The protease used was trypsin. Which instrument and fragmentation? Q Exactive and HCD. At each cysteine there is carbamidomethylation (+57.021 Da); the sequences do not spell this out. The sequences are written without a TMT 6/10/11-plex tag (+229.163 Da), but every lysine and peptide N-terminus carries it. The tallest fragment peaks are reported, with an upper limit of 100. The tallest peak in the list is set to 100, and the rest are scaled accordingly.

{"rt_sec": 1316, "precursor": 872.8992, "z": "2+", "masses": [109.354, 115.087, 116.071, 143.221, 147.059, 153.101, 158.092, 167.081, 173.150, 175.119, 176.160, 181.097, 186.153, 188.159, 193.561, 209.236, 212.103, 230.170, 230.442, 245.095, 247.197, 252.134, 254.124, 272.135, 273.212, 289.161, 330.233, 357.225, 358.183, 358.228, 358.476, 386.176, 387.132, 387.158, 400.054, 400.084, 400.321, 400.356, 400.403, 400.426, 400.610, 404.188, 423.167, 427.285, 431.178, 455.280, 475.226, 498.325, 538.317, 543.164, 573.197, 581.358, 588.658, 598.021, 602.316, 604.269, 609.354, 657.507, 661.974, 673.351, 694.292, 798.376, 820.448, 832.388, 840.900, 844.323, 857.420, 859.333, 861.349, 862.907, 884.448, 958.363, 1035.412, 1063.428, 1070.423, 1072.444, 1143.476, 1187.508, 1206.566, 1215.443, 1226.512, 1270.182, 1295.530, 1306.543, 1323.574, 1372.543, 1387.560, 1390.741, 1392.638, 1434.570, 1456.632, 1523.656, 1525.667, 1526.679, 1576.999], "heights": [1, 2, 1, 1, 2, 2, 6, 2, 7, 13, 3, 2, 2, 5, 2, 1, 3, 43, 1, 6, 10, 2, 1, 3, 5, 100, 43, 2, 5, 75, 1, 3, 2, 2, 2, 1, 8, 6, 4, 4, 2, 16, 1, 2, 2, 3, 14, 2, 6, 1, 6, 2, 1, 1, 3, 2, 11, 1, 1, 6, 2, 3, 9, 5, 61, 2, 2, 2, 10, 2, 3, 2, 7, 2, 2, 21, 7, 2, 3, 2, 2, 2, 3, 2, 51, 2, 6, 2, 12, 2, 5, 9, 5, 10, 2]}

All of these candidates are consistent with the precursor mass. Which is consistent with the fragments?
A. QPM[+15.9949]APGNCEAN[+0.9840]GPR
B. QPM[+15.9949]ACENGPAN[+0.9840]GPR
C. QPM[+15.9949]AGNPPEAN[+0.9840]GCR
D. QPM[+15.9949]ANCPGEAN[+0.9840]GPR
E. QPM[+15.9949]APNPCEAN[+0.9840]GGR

E fits best. Matched fragment ions of the b and y series: 9 for A, 9 for B, 9 for C, 10 for D and 17 for E.

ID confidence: confident, 99%
Annotation: 158.092: y1-NH3 | 175.119: y1 | 212.103: internal PN | 230.170: intact tag | 245.095: internal PM[+15.9949] | 272.135: y3-NH3 | 289.161: y3 | 330.233: a1 | 358.228: b1 | 386.176: y4-H2O | 387.132: internal PCE | 387.158: y4-NH3 | 404.188: y4 | 427.285: a2 | 431.178: y8++ | 455.280: b2 | 475.226: y5 | 538.317: b3-CH4SO | 573.197: internal PCEAN[+0.9840] | 602.316: b3 | 604.269: y6 | 609.354: b4-CH4SO | 673.351: b4 | 694.292: y13++ | 820.448: b6-CH4SO | 840.900: precursor-CH4SO++ | 844.323: y8-NH3 | 861.349: y8 | 884.448: b6 | 958.363: y9-NH3 | 1072.444: y10 | 1143.476: y11 | 1226.512: y12-CH4SO | 1323.574: y13-CH4SO | 1387.560: y13 | 1392.638: b11-CH4SO | 1456.632: b11